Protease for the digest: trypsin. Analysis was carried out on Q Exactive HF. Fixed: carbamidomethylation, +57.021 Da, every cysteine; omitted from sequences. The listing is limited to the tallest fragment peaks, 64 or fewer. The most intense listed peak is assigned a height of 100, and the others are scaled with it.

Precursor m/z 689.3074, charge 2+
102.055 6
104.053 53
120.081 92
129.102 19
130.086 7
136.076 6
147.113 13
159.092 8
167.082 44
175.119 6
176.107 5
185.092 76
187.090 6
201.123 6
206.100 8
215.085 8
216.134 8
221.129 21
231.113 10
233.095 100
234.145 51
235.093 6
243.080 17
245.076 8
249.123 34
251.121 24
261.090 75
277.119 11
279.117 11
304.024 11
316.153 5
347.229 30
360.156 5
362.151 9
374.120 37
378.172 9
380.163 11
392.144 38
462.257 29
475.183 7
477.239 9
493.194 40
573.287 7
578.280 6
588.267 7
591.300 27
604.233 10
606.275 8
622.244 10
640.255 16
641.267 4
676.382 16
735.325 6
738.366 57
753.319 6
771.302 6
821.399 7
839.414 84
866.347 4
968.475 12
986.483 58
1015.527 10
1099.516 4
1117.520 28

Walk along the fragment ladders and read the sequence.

Precursor neutral mass is 1376.600 Da (m/z 689.3074, charge state 2+).

From a start of water plus a proton (19.018), the y ions read from the C-terminal end:
y1 147.113: +128.095 = K
y2 234.145: +87.032 = S
y3 347.229: +113.084 = L/I
y4 462.257: +115.028 = D
y5 591.300: +129.043 = E
y6 738.366: +147.066 = F
y7 839.414: +101.048 = T
y8 986.483: +147.069 = F
y9 1117.520: +131.037 = M
MH+ minus the last y ion: 260.09 = a gap (could be E + M, in either order)

From these steps alone: [gap 260.09]MFTFEDLSK. Any L could be I.

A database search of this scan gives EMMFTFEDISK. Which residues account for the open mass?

EM weighs 260.083, for the gap of 260.09.
Total: 1376.599 Da calculated, 1376.600 Da from the precursor.

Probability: 0.99
Peak assignments:
233.095	a2+
120.081	imm F
839.414	y7+
261.090	b2+
986.483	y8+
738.366	y6+
104.053	imm M
234.145	y2+
493.194	internal TFED
392.144	internal FED
374.120	b3-H2O+
249.123	internal FT
347.229	y3+
462.257	y4+
1117.520	y9+
591.300	y5+
251.121	internal MF-CO
221.129	internal FT-CO
129.102	y1-H2O+
243.080	b2-H2O+
147.113	y1+
968.475	y8-H2O+
277.119	internal FE
380.163	internal MFT
279.117	internal MF
231.113	internal FT-H2O
362.151	internal MFT-H2O
216.134	y2-H2O+
245.076	internal ED
130.086	y1-NH3+
573.287	y5-H2O+
821.399	y7-H2O+
201.123	internal IS
102.055	a1+
316.153	internal DIS
1099.516	y9-H2O+